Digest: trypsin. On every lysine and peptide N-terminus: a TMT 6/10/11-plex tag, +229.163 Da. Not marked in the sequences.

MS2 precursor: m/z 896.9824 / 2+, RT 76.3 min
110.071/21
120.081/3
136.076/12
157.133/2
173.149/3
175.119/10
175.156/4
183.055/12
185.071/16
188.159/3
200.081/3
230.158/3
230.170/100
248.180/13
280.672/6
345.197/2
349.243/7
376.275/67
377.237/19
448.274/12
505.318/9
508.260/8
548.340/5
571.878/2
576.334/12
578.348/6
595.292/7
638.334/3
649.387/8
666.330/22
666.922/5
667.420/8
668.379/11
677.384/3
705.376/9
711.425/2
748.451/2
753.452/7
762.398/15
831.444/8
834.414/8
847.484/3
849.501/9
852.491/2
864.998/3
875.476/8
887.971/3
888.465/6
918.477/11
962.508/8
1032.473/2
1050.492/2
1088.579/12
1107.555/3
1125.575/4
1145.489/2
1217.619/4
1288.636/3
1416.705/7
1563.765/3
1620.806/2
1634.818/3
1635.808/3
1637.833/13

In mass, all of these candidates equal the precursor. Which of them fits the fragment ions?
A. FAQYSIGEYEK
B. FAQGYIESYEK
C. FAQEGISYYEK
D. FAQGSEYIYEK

Answer: C
Matched b and y ions per candidate: 10 for A, 10 for B, 17 for C and 10 for D.

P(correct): 0.99
Marked peaks:
F immonium 120.08
Y immonium 136.08
cleaved tag 230.17
a1 349.24
y1 376.28
b1 377.24
b2 448.27
y2 505.32
a3 548.34
b3 576.33
y3 668.38
a4 677.38
b4 705.38
b5 762.40
y4 831.44
a6 847.48
b6 875.48
parent-H2O 2+ 887.97
parent-NH3 2+ 888.47
y5 918.48
b7 962.51
y7 1088.58
b8-H2O 1107.56
b8 1125.58
y8 1217.62
b9 1288.64
y10 1416.71